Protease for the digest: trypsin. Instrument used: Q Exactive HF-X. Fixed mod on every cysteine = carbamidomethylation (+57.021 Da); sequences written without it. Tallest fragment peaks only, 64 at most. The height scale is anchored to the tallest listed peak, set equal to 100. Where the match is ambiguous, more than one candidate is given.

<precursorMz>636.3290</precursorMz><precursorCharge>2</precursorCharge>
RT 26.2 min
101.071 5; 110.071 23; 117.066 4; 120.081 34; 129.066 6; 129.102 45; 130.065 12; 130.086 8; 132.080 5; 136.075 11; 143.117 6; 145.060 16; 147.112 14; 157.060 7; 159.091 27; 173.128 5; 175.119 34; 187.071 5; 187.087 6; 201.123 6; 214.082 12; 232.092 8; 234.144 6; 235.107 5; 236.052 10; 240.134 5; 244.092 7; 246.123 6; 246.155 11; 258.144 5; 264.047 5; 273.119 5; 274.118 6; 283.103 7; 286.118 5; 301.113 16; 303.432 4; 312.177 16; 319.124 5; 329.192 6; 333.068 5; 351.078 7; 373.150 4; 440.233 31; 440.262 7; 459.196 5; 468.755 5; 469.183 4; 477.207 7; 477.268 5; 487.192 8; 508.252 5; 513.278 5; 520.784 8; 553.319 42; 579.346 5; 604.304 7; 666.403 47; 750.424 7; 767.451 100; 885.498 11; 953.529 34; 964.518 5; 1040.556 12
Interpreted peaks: 175.119 (y1 +R) | 312.177 (y2 +H) | 440.233 (y3 +Q) | 553.319 (y4 +I) | 666.403 (y5 +L) | 767.451 (y6 +T) | 953.529 (y7 +W) | 477.268 (y7^2) | 1040.556 (y8 +S) | 520.784 (y8^2) | 145.060 (b2 +SG) | 232.092 (b3 +S) | 319.124 (b4 +S) | 750.424 (y6-NH3) | 468.755 (y7-NH3^2) | 214.082 (b3-H2O) | 301.113 (b4-H2O) | 487.192 (b5-H2O) | 117.066 (a2) | 246.123 (int SW-CO) | 274.118 (int SW) | 101.071 (Q immonium) | 110.071 (H immonium) | 159.091 (W immonium)
Candidate sequences:
1) SGSSWTLIQHR: very high
Molecular formula: C55H86N18O17; Backbone bonds with an ion: 9 of 10; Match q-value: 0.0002; Precursor neutral mass: 1270.643 Da; Residues the ladder does not order: S1-G2